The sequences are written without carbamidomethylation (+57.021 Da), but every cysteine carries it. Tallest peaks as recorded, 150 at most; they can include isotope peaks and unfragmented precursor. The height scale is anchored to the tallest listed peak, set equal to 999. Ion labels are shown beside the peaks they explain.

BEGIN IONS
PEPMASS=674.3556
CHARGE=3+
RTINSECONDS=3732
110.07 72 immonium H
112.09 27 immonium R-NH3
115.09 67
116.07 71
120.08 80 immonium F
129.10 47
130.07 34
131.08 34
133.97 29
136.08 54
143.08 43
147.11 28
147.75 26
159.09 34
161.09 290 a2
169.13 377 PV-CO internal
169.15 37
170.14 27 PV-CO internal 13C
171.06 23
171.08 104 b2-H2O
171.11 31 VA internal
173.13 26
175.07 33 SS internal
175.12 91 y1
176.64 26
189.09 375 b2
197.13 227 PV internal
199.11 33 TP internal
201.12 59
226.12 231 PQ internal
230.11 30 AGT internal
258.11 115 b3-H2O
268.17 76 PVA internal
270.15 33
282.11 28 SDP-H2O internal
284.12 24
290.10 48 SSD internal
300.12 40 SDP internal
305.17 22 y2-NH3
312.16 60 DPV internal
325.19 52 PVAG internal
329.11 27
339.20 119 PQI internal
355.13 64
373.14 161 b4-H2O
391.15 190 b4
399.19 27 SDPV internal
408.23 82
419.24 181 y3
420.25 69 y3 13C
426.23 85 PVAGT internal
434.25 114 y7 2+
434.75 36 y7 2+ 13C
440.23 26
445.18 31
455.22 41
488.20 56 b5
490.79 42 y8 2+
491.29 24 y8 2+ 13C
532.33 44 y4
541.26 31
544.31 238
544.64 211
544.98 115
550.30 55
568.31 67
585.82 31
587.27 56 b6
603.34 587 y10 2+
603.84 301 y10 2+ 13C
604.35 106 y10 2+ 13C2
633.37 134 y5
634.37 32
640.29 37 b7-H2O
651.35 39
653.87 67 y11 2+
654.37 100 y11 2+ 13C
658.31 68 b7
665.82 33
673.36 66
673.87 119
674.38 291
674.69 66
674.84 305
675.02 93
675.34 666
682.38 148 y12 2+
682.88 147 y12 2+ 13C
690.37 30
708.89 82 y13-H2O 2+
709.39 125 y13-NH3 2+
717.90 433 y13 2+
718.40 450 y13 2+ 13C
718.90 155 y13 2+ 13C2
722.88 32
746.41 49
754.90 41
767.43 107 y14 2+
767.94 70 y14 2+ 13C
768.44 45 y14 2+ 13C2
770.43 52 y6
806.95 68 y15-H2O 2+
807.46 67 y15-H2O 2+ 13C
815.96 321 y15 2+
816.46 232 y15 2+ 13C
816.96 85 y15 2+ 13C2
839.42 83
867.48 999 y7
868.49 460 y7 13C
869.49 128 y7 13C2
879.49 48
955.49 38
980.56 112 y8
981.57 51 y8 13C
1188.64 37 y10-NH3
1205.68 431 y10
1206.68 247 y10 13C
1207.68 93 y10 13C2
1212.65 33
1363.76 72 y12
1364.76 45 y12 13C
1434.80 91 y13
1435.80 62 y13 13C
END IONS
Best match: TSSDPVAGTPQIPHTLPFR
Reliability: confident
Modified residues: none
Elemental formula: C90H141N25O28
Error: +3.5 ppm
Backbone bonds with an ion: 14 of 18
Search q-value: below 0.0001
Species: Mus musculus
Neutral mass: 2020.045 Da

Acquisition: Sample: Mus musculus. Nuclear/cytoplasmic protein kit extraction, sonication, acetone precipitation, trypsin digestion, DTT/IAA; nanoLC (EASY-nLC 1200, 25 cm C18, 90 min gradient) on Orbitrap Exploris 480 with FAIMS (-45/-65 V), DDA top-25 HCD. Sample details: material: primary myoblasts; genotype: floxed control (Tnf flox); time: 2 days differentiation; extract: nuclear protein fraction. The protein sample was treated with trypsin for digestion. Acquisition details: instrument Orbitrap Exploris 480, fragmentation HCD.